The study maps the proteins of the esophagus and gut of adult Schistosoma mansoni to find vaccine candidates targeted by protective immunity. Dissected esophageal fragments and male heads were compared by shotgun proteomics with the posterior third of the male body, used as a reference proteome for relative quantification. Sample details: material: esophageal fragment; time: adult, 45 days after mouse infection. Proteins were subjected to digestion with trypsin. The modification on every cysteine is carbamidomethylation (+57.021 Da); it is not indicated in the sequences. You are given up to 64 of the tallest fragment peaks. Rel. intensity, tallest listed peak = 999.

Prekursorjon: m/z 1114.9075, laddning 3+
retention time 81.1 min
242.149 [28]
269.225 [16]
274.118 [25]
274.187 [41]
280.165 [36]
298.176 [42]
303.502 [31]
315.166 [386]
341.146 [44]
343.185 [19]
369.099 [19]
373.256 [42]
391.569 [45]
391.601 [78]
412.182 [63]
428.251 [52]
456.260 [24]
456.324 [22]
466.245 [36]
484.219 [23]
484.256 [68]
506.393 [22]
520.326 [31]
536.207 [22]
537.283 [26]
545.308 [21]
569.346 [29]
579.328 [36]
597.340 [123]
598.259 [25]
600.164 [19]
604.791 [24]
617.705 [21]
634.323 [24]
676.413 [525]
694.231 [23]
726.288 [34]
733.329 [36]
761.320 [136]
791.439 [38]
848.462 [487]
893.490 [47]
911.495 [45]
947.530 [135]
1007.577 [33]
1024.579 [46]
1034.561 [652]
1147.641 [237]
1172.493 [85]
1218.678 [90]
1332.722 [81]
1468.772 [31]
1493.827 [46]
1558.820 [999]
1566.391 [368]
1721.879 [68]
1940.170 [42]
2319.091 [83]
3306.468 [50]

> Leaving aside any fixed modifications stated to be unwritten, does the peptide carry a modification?
None.

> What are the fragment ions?
y2 at 274.187, y3 at 373.256, y4 at 520.326, y6 at 676.413, y7 at 791.439, y8 at 848.462, y9 at 947.530, y10 at 1034.561, y11 at 1147.641, y12 at 1218.678, y13 at 1332.722, y15 at 1558.820, y16 at 1721.879, b3 at 315.166, b4 at 428.251, b8 at 911.495, b9 at 1024.579, b8-H2O at 893.490, int QI at 242.149, int SW at 274.118, int PLS-H2O at 280.165, int PLS at 298.176, int PEN at 341.146, int PENA at 412.182, int PLSW at 484.256, int PLSWI at 597.340, int PQSNGN at 598.259

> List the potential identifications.
SVQIPLSWIPQSNGNYPENAISVGDGVFVVR
Estimated confidence: 99%

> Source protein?
DUF3421 domain-containing protein (G4LX94), residues 7 to 37 (not unique: other genes encoding it, 1).

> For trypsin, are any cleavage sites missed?
There are none.